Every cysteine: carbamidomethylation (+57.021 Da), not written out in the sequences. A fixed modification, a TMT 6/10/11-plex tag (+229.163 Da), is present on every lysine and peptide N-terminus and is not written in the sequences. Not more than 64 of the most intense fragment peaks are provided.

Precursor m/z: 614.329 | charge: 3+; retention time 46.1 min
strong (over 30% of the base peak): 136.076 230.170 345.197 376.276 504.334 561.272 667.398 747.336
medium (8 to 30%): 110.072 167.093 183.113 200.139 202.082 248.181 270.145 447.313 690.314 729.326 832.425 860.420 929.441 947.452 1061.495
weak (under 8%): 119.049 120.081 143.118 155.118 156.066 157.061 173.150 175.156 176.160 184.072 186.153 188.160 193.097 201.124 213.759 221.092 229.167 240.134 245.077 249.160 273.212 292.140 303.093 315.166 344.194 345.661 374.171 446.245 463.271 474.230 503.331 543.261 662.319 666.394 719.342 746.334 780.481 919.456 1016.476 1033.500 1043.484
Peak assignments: 376.276 (y1) | 447.313 (y2) | 504.334 (y3) | 667.398 (y4) | 780.481 (y5) | 345.197 (b1) | 446.245 (b2) | 561.272 (b3) | 690.314 (b4) | 747.336 (b5) | 860.420 (b6) | 947.452 (b7) | 1061.495 (b8) | 543.261 (b3-H2O) | 729.326 (b5-H2O) | 929.441 (b7-H2O) | 1043.484 (b8-H2O) | 662.319 (a4) | 719.342 (a5) | 832.425 (a6) | 919.456 (a7) | 1033.500 (a8) | 183.113 (LS-H2O internal) | 184.072 (SN-H2O internal) | 193.097 (YG-CO internal) | 201.124 (LS internal) | 202.082 (SN internal) | 221.092 (YG internal) | 245.077 (DE internal) | 315.166 (LSN internal) | 136.076 (imm(Y)) | 230.170 (whole tag)
Suggested sequence: N[Deamidated]TDEGLSNIYGAK (99%)
Calculated mass: 1839.9620 Da | Backbone bonds with an ion: 12 of 12 | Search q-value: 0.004 | Observed mass: 1839.965 Da | Residues whose order the peaks leave open: none

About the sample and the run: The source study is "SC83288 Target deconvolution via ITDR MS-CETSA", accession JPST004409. Species sampled: Plasmodium falciparum. Conditions of this sample: run type: fraction series; material: live cells; treatment: SC83288 dose series and vehicle (DMSO); thermal challenge temperature: 37 °C; TMT channels: 10-point SC83288 concentration range and DMSO; fraction: 8. The peptides come from proteins digested with trypsin. Spectra were recorded on Q Exactive using HCD fragmentation.